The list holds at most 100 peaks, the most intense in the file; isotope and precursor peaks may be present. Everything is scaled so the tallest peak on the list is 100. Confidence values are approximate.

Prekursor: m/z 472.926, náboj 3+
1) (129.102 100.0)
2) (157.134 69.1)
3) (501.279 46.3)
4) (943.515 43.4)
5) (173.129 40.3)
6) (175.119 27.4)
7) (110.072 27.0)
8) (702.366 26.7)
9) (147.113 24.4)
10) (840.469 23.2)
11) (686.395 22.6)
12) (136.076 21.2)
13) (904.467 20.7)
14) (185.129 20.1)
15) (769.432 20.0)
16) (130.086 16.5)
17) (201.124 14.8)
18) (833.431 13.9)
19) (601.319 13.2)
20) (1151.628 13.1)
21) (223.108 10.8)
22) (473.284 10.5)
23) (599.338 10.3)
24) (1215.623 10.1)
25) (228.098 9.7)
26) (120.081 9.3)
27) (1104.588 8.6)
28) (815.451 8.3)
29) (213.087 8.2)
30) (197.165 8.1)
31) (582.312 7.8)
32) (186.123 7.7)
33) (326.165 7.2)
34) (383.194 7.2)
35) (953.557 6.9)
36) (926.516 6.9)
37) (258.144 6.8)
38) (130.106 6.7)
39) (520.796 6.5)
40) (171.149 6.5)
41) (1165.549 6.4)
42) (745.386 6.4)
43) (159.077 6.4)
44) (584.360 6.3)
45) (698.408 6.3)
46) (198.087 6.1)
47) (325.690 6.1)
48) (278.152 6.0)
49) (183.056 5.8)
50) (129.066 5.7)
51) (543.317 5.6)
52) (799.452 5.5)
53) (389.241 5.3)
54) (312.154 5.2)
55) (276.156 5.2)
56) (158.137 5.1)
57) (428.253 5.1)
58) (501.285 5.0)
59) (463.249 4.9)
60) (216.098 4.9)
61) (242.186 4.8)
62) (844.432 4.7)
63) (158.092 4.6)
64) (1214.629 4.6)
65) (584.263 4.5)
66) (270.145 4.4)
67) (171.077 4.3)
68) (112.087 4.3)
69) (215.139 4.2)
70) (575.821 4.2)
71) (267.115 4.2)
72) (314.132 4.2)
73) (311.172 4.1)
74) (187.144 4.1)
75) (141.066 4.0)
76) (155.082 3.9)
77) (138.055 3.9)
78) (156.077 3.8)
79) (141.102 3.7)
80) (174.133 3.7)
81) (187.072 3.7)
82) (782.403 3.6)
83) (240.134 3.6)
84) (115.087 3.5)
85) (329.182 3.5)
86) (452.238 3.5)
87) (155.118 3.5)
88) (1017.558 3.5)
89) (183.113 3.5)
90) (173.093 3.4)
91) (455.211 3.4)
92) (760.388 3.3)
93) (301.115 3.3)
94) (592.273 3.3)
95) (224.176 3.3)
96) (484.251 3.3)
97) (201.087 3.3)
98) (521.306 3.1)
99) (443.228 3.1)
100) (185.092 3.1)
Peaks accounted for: [(175.119, "y1"), (501.279, "y4"), (686.395, "y6"), (833.431, "y7"), (904.467, "y8"), (1017.558, "y9"), (1104.588, "y10"), (185.129, "b2"), (158.092, "y1-NH3"), (484.251, "y4-NH3"), (769.432, "y7-CH4SO"), (840.469, "y8-CH4SO"), (953.557, "y9-CH4SO"), (1214.629, "y11-H2O"), (1215.623, "y11-NH3"), (383.194, "b4-NH3"), (157.134, "a2"), (311.172, "internal-LQS-H2O"), (329.182, "internal-LQS"), (112.087, "immonium R-NH3"), (158.137, "a2 iso1")]
Putative peptide: ALQSLAM[+15.9949]GKPTQR
Match probability: 99%
Lower-ranked matches: none
Modified residues: oxidation on M7
Theoretical neutral mass: 1415.7555 Da
Share of listed intensity explained: 32%
Bonds covered: 8 of 12
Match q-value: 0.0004
Neutral mass: 1415.756 Da

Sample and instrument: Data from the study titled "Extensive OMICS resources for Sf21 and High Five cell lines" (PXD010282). Species listed for the study: Spodoptera frugiperda and Trichoplusia ni. Experimental condition: strain: Sf21; material: cells; extract: tryptic peptides, high pH reversed-phase prefractionated; method: MaxQuant Andromeda peak list, HCD FTMS. For digestion, trypsin was used. Note that fragments of known charge are reported as if singly charged.